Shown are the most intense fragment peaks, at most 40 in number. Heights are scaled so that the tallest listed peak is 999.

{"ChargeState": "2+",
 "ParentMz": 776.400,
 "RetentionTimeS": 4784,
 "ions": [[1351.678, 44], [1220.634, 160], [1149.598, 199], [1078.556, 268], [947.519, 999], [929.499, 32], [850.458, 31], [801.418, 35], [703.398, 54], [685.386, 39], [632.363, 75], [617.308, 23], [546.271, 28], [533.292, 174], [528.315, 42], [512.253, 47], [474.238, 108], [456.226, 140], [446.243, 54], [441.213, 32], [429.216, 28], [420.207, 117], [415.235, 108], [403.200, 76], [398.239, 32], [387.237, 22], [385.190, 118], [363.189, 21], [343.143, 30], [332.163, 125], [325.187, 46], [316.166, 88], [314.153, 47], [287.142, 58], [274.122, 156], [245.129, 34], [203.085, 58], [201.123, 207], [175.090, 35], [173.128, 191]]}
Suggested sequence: SLMAAMPFAVIGSEK (99%)
PTMs: none
Elemental formula: C69H114N16O20S2
Intensity explained: 91%
Bonds covered: 11 of 14
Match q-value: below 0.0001
Taxon: Sordaria macrospora
Neutral mass: 1550.785 Da
Residues the ladder does not order: S1-L2, S13-K15
What each peak is: 173.128: a2, 175.090: int(MA-CO), 201.123: b2, 203.085: int(MA), 245.129: int(LM), 274.122: int(MAA), 314.153: b3-H2O, 316.166: int(PFA), 332.163: b3, 363.189: y3, 385.190: b4-H2O, 403.200: b4, 415.235: int(PFAV), 420.207: y4, 446.243: a5, 456.226: b5-H2O, 474.238: b5, 528.315: int(PFAVI), 533.292: y5, 632.363: y6, 685.386: y7-H2O, 703.398: y7, 850.458: y8, 929.499: y9-H2O, 947.519: y9, 1078.556: y10, 1149.598: y11, 1220.634: y12, 1351.678: y13

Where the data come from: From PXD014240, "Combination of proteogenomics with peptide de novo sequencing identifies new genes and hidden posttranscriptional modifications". The material is from Sordaria macrospora. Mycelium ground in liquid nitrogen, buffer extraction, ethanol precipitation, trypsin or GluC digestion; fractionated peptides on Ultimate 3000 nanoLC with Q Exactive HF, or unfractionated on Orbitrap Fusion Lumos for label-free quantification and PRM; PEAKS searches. Conditions of this sample: strain: R19027 (wild type); genotype: wild type; genome: PRJNA391581; material: mycelium; time: 7 days; medium: BMM liquid medium; method: trypsin digestion, pH 8. Enzyme used for proteolysis: trypsin.